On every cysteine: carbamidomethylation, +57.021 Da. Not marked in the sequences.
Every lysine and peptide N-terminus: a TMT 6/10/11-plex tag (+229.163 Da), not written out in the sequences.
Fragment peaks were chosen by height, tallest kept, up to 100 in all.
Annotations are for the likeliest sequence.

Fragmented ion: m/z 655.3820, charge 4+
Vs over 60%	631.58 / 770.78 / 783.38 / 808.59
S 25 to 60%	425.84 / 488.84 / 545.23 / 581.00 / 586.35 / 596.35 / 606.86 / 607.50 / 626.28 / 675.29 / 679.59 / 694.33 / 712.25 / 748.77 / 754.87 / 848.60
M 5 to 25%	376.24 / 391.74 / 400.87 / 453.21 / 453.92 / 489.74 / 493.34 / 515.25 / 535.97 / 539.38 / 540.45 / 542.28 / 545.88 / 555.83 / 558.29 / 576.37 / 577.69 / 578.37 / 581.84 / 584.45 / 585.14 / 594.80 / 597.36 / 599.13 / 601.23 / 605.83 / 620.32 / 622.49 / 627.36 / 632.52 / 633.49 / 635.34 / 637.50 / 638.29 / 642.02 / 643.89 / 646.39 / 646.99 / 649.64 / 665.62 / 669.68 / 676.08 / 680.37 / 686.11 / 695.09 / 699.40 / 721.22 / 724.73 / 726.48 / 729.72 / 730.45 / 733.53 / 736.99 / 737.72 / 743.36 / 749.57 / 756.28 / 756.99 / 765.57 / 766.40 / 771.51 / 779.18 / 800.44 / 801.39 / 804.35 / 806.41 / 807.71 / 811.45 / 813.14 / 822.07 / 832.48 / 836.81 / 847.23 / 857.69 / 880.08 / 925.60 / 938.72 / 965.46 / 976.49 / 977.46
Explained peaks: y1 = 376.24, y2 = 539.38, y3 = 596.35, y4 = 743.36, y5 = 800.44, y8(2+) = 679.59, y10(2+) = 765.57, y11(2+) = 822.07, y12(2+) = 857.69, b3 = 545.23, b5 = 806.41, b7 = 976.49, b9(2+) = 581.00, b10(2+) = 631.58, b14(2+) = 938.72, y3-H2O = 578.37, y3 M+1 = 597.36, y5 M+1 = 801.39, b7 M+1 = 977.46
Possible peptides: {"TVDNFVALATGE[+14.0157]KGFGYK": "80%"}

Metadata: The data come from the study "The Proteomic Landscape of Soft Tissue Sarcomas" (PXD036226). Sample from Homo sapiens. The sample: material: formalin-fixed paraffin-embedded tumour tissue; clinical group: soft tissue sarcoma; mixed: 10 sarcoma patient samples plus pooled reference; fraction: high-pH fraction 04. The proteins had been digested by trypsin. Fragment spectra were generated by CID and measured on Orbitrap Fusion Lumos. Fragments were measured at unit resolution, so match them within 0.5 m/z.